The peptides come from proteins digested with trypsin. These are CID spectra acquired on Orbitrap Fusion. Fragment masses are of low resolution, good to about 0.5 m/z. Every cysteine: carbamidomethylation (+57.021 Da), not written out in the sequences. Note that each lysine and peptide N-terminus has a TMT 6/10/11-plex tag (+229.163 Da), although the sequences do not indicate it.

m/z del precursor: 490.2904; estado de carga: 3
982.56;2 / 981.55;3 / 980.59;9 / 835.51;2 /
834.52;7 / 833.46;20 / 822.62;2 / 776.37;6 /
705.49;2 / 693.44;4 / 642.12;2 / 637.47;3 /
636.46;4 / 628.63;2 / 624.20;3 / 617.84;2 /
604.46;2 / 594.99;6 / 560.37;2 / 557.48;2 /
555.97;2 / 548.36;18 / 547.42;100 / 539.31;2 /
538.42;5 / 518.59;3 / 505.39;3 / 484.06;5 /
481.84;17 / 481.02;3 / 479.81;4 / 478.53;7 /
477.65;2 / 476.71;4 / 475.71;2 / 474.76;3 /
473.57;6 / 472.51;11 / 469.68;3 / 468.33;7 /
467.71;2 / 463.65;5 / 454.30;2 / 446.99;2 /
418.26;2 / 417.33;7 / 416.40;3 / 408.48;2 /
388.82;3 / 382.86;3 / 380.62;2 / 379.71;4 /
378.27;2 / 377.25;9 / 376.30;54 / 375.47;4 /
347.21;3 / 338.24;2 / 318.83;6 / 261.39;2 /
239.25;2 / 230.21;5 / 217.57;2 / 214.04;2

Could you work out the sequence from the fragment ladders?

In neutral form, the 3+ precursor at m/z 490.2904 has a mass of 1467.849 Da.

y series read C-terminus first; origin at water plus a proton (19.018):
y1 376.30: +357.28 = K(+229.16)
y3 636.46: +260.16 = maybe E + M, or F + L/I, or L/I + M(+15.99), or P + Y; order not shown
y4 693.44: +56.98 = G
MH+ - last y ion: 775.42 = a stretch of undetermined residues

Starting from a proton (1.007), the b series reads from the N-terminus:
b1 416.40: +415.39 = W with the terminal +229.16
b3 604.46: +188.06 = maybe G + M, or S + T; order not shown
b4 705.49: +101.03 = T
b5 776.37: +70.88 = A
b6 833.46: +57.09 = G
b7 980.59: +147.13 = F
Between the last b ion and the whole peptide (MH+ - H2O): 470.26 = maybe K(+229.16) + L/I; order not shown

b 980.59 plus y 376.30 differs from the neutral mass plus two protons by 112.97 = L/I

From these steps alone: W(188.06 Da)TAGFLK. Mass does not tell L from I, so L stands for either.

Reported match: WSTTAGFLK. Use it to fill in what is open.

The gap of 188.06 is ST, calculated 188.080.
Peptide mass: 1467.849 Da (calculated).

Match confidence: 0.99
Peak identities: {"y1 +K": 376.30, "y3 +FL": 636.46, "y4 +G": 693.44, "y4^2": 347.21, "y5^2 +A": 382.86, "b1 +W": 416.40, "b3 +ST": 604.46, "b4 +T": 705.49, "b5 +A": 776.37, "b5^2": 388.82, "b6 +G": 833.46, "b6^2": 417.33, "b7 +F": 980.59, "b8^2 +L": 547.42, "b7-H2O^2": 481.84, "y1 iso1": 377.25, "b6 iso1": 834.52, "b7 iso1": 981.55}